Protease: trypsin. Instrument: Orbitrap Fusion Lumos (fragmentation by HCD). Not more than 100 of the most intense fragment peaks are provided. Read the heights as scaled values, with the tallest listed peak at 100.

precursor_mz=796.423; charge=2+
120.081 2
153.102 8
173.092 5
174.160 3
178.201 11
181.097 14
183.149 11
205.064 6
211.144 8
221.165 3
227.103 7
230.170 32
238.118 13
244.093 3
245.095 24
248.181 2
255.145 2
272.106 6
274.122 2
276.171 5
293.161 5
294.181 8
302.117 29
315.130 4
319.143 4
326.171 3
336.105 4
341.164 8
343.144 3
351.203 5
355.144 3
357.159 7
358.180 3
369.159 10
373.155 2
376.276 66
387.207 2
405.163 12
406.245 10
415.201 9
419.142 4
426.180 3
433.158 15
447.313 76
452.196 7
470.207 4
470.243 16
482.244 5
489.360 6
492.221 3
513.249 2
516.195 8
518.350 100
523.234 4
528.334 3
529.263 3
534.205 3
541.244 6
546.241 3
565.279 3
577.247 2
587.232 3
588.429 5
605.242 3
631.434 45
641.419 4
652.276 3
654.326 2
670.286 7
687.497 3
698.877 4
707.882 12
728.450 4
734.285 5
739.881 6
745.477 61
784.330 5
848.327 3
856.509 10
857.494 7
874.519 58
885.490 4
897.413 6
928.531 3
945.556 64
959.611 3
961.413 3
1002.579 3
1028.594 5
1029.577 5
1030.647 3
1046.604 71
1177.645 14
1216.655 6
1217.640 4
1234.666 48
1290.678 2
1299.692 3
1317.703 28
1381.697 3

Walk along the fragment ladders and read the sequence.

In neutral form, the 2+ precursor at m/z 796.423 has a mass of 1590.831 Da.

From the C-terminus, the y series, with water plus one proton (19.018) as its origin:
y1 376.276: +357.258 = K(+229.16)
y2 447.313: +71.037 = A
y3 518.350: +71.037 = A
y4 631.434: +113.084 = L/I
y5 745.477: +114.043 = N
y6 874.519: +129.042 = E
y7 945.556: +71.037 = A
y8 1046.604: +101.048 = T
y9 1177.645: +131.041 = M
y10 1234.666: +57.021 = G
y11 1381.697: +147.031 = M(+15.99)
From the last y ion to the intact peptide (MH+): 210.14 = a gap that could be L/I + P

With a proton (1.007) as the starting point, the b ladder from the N-terminus reads:
b2 211.144: +210.137 = a gap that could be L/I + P
b3 358.180: +147.036 = M(+15.99)
b4 415.201: +57.021 = G
b5 546.241: +131.040 = M
b ion 961.413: +415.172 = an unresolved gap

Partial sequence: [210.137 Da]M[+15.9949]GMTAENLAAK[+229.1629]. L stands for leucine or isoleucine, which have the same mass.

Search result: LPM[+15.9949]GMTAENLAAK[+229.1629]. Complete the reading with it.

210.137 Da is LP, whose residues add up to 210.137.
The whole peptide comes to 1590.831 Da, against 1590.831 measured.

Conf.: secure, 99%
Assignments: 173.092 [internal TA]; 183.149 [a2]; 205.064 [internal M[+15.9949]G]; 211.144 [b2]; 230.170 [whole tag]; 244.093 [internal EN]; 245.095 [internal PM[+15.9949]]; 294.181 [b3-CH4SO]; 302.117 [internal PM[+15.9949]G]; 315.130 [internal AEN]; 336.105 [internal M[+15.9949]GM]; 351.203 [b4-CH4SO]; 358.180 [b3]; 376.276 [y1]; 387.207 [a4]; 415.201 [b4]; 433.158 [internal PM[+15.9949]GM]; 447.313 [y2]; 482.244 [b5-CH4SO]; 518.350 [y3]; 534.205 [internal PM[+15.9949]GMT]; 546.241 [b5]; 605.242 [internal PM[+15.9949]GMTA]; 631.434 [y4]; 654.326 [b7-CH4SO]; 707.882 [y12-CH4SO^2+]; 728.450 [y5-NH3]; 739.881 [y12^2+]; 745.477 [y5]; 856.509 [y6-H2O]; 857.494 [y6-NH3]; 874.519 [y6]; 897.413 [b9-CH4SO]; 928.531 [y7-NH3]; 945.556 [y7]; 961.413 [b9]; 1028.594 [y8-H2O]; 1029.577 [y8-NH3]; 1046.604 [y8]; 1177.645 [y9]; 1216.655 [y10-H2O]; 1217.640 [y10-NH3]; 1234.666 [y10]; 1317.703 [y11-CH4SO]; 1381.697 [y11]